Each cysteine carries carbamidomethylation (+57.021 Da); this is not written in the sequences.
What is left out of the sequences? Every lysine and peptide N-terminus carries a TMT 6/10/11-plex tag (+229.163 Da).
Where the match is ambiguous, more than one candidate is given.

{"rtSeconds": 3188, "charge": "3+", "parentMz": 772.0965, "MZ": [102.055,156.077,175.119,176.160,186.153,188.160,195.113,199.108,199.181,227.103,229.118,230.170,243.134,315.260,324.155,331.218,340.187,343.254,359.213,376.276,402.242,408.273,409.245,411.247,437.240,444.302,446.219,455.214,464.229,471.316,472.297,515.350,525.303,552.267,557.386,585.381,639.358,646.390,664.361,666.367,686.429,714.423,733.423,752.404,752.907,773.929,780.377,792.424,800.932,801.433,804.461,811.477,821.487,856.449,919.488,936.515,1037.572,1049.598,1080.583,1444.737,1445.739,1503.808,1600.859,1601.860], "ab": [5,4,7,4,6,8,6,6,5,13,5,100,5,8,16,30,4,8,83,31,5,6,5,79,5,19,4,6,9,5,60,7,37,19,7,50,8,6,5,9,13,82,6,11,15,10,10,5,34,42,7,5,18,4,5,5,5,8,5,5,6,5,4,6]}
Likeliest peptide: EILEPPEIDLDASMRK, very strong, 99%
Modified residues: only the fixed ones
Calculated monoisotopic mass: 2313.2656 Da
Precursor error: +0.9 ppm
Cleavages seen: 10 of 15
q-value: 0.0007
Order not fixed by the main ion series: P6-E7, I8-D9, A12-R15
Peaks accounted for: {"230.170": "cleaved tag", "359.213": "b1", "714.423": "b4", "411.247": "y5 2+", "472.297": "b2", "585.381": "b3", "801.433": "y12 2+ iso1", "525.303": "y7 2+", "800.932": "y12 2+", "376.276": "y1", "331.218": "a1", "444.302": "a2", "552.267": "internal-PPEID", "821.487": "y5", "324.155": "internal-EPP", "752.907": "y11 2+ iso1", "227.103": "internal-EP", "686.429": "a4", "752.404": "y11 2+", "1049.598": "y7", "639.358": "y9 2+", "804.461": "y5-NH3", "557.386": "a3", "515.350": "y2-NH3", "455.214": "internal-PEID", "1601.860": "y12 iso1", "733.423": "y4-NH3", "646.390": "y3-NH3", "199.108": "internal-EP-CO", "195.113": "internal-PP", "919.488": "y6-NH3", "811.477": "b5", "102.055": "Imm-E", "402.242": "y5-H2O 2+", "792.424": "y12-NH3 2+", "936.515": "y6", "243.134": "internal-LE", "229.118": "internal-ID", "437.240": "internal-LEPP", "1037.572": "b7", "1503.808": "y11", "1600.859": "y12", "340.187": "internal-LEP", "856.449": "y13-H2O 2+", "446.219": "internal-ASMR"}

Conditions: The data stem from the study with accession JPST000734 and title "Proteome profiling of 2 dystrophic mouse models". This sample is of Mus musculus origin. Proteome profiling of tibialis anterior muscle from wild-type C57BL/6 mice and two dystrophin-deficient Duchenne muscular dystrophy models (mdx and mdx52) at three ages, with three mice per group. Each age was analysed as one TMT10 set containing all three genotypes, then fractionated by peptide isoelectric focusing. The sample: strain: C57BL/6 background; material: tibialis anterior muscle; health: mixed: healthy and Duchenne muscular dystrophy models; time: 16 weeks of age; multiplexed genotypes: wild type, mdx, mdx52 (3 mice each); fraction: IEF fraction 28. For digestion, trypsin was used. The instrument in this experiment was Q Exactive; ions were fragmented by HCD.